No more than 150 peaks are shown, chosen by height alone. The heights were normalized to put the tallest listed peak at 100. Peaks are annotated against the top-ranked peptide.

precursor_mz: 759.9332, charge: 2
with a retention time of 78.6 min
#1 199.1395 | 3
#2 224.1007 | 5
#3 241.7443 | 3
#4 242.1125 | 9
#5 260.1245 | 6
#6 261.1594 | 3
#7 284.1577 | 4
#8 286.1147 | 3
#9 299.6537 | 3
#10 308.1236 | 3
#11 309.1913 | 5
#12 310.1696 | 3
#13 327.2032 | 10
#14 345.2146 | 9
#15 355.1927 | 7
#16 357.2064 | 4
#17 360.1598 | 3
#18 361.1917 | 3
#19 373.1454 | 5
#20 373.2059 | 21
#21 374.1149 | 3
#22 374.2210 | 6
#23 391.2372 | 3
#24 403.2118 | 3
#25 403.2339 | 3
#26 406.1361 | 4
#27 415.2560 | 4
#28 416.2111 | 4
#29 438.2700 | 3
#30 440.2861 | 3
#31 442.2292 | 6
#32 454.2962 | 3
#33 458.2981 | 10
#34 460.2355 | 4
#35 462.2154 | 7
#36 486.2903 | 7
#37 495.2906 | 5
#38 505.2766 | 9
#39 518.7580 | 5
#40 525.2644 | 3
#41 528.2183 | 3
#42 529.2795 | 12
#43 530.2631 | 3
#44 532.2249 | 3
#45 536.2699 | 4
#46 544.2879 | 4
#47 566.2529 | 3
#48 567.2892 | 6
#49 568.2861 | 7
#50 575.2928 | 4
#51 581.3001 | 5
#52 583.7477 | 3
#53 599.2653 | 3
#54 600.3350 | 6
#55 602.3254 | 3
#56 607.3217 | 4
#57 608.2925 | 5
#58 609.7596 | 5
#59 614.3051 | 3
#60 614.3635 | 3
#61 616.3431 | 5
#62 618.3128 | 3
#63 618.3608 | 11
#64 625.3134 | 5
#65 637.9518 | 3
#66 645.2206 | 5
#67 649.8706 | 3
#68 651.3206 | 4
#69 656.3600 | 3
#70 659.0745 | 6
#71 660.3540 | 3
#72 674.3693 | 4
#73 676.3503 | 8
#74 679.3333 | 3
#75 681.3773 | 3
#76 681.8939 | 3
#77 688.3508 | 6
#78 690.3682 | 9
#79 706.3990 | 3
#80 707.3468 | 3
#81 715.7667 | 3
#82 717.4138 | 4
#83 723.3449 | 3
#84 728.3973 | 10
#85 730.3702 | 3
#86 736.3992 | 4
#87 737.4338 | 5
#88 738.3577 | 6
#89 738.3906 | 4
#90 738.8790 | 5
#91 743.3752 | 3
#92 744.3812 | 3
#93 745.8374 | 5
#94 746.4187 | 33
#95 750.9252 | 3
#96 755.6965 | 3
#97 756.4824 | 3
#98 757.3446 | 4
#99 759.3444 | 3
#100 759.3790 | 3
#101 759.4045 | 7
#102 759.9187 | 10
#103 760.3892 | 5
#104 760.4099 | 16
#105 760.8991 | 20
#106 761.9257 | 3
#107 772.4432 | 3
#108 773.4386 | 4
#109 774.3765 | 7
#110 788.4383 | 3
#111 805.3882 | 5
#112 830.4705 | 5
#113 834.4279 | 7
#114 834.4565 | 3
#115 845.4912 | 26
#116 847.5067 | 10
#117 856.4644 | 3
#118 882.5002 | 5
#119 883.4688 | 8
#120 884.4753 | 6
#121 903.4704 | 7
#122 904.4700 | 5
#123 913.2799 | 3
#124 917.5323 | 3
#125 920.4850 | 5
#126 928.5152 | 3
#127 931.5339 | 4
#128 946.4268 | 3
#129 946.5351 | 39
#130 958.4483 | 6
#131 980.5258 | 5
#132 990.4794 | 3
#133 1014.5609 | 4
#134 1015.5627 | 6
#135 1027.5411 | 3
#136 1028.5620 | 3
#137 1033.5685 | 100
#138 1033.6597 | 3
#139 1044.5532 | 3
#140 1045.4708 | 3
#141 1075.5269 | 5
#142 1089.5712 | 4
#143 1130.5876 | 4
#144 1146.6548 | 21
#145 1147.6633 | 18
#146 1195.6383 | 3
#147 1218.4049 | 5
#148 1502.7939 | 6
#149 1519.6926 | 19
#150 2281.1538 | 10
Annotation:
y3: 391.2372
y4: 505.2766
y5: 618.3608
y6: 746.4187
y7: 845.4912
y8: 946.5351
y9: 1033.5685
y10: 1146.6548
b3: 260.1245
b4: 373.2059
b5: 486.2903
b7: 674.3693
b8: 773.4386
y8-H2O: 928.5152
y9-H2O: 1015.5627
b3-H2O: 242.1125
b4-H2O: 355.1927
b7-H2O: 656.3600
a4: 345.2146
a5: 458.2981
precursor-H2O²⁺: 750.9252
internal-STLL: 415.2560
internal-STVQ: 416.2111
y10 isotope: 1147.6633
Sequence: ASTLLSTVQLNMLK
Estimated probability: 99%
Chemical formula: C66H119N17O21S | Monoisotopic mass: 1517.8487 Da | Error: +2.1 ppm | Bond coverage: 9 of 13

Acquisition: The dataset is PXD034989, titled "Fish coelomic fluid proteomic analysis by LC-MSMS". Peptides were produced with trypsin as the protease. Run on timsTOF Pro.